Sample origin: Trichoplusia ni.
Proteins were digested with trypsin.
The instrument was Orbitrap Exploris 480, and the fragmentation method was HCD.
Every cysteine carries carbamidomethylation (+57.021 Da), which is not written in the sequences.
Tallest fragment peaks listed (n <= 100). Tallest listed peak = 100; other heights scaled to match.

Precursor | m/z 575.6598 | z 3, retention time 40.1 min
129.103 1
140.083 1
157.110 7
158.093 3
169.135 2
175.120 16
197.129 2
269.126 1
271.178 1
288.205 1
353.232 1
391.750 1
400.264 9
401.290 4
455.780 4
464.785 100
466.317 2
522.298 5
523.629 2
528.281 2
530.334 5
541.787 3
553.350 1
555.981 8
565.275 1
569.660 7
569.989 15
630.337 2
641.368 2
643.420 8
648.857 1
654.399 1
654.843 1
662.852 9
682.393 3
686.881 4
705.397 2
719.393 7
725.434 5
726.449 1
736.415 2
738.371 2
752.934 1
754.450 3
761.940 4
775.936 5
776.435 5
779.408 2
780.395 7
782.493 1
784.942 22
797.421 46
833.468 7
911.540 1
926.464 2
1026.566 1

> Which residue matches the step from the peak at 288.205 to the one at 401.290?
Taking the difference yields 113.085, in agreement with leucine or isoleucine (L/I), residue mass 113.084.

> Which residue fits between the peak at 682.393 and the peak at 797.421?
A difference of 115.028 is observed; it matches aspartate (D), residue mass 115.027.

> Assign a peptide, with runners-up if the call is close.
RPVISEDERLELLR (confidence 0.99)

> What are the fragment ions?
175.120 [y1]; 288.205 [y2]; 401.290 [y3]; 530.334 [y4]; 643.420 [y5]; 400.264 [y6²⁺]; 464.785 [y7²⁺]; 522.298 [y8²⁺]; 630.337 [y10²⁺]; 686.881 [y11²⁺]; 736.415 [y12²⁺]; 784.942 [y13²⁺]; 523.629 [y13³⁺]; 353.232 [b3]; 466.317 [b4]; 553.350 [b5]; 682.393 [b6]; 797.421 [b7]; 926.464 [b8]; 541.787 [b9²⁺]; 662.852 [b11²⁺]; 719.393 [b12²⁺]; 775.936 [b13²⁺]; 157.110 [y1-H2O]; 158.093 [y1-NH3]; 271.178 [y2-NH3]; 782.493 [y6-NH3]; 391.750 [y6-NH3²⁺]; 911.540 [y7-NH3]; 455.780 [y7-H2O²⁺]; 1026.566 [y8-NH3]; 776.435 [y13-NH3²⁺]; 779.408 [b7-H2O]; 780.395 [b7-NH3]; 654.399 [a6]; 569.660 [precursor-H2O³⁺]; 569.989 [precursor-NH3³⁺]; 169.135 [PV-CO internal]; 197.129 [PV internal]; 528.281 [ERLE internal]